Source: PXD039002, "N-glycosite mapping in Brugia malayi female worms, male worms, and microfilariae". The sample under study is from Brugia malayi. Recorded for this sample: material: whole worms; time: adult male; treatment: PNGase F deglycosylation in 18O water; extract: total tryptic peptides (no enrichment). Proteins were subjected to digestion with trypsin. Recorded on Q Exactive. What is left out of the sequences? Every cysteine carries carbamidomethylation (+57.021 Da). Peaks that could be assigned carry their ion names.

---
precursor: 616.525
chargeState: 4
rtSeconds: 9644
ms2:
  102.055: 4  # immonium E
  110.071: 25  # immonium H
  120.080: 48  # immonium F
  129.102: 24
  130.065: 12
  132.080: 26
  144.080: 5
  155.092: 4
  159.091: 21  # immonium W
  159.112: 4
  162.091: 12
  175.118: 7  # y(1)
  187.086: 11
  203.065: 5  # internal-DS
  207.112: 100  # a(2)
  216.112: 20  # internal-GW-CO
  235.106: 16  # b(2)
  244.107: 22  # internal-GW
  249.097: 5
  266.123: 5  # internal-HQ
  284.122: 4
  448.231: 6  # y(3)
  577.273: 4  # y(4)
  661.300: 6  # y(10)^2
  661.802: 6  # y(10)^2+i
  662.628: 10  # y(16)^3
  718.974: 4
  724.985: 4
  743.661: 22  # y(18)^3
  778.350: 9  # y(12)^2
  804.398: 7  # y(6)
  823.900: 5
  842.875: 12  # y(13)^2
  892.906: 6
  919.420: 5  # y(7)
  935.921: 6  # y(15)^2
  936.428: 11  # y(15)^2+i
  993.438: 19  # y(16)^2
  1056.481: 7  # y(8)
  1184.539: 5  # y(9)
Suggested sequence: SFGWDSVESFHQHDVQELCR, near certain
PTMs: only the fixed ones
Calculated mass: 2462.0710 Da
Matched intensity: 76%
Bond coverage: 13 of 19
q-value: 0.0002